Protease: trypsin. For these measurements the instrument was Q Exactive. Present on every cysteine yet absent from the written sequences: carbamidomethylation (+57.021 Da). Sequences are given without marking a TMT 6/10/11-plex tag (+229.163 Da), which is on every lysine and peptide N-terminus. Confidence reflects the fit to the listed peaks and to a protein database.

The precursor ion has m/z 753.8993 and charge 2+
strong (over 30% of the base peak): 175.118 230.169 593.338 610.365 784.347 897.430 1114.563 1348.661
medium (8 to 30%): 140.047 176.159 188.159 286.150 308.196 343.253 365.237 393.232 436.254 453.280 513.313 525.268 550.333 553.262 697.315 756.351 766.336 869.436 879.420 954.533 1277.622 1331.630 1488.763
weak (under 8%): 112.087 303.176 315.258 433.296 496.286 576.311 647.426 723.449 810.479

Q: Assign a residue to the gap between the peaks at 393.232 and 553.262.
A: The gap is 160.030, which matches cysteine (C) with carbamidomethylation, residue mass 160.031.

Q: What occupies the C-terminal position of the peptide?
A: Arginine, symbol R.

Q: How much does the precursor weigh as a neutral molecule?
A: The expression (m/z − 1.00728) × 2 evaluates to 1505.784 Da.

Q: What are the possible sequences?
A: YCGSSLPPLQR - 99%

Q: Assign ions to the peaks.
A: 112.087 is imm. R-NH3, 175.118 is y1, 230.169 is intact tag, 286.150 is y2-NH3, 303.176 is y2, 308.196 is int(LPP), 365.237 is a1, 393.232 is b1, 436.254 is int(PPLQ), 496.286 is y4-NH3, 513.313 is y4, 525.268 is a2, 553.262 is b2, 593.338 is y5-NH3, 610.365 is y5, 697.315 is b4, 723.449 is y6, 756.351 is a5, 766.336 is b5-H2O, 784.347 is b5, 810.479 is y7, 869.436 is a6, 879.420 is b6-H2O, 897.430 is b6, 954.533 is y9, 1114.563 is y10

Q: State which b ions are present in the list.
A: b1, b2, b4, b5 and b6.

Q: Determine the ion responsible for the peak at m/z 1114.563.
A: At m/z 1114.563: y10, corresponding to the last 10 residues (CGSSLPPLQR), charge 1+.

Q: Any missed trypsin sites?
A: No missed cleavages.

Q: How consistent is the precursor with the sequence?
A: With a calculated m/z of 753.9004, the error comes to -1.5 ppm.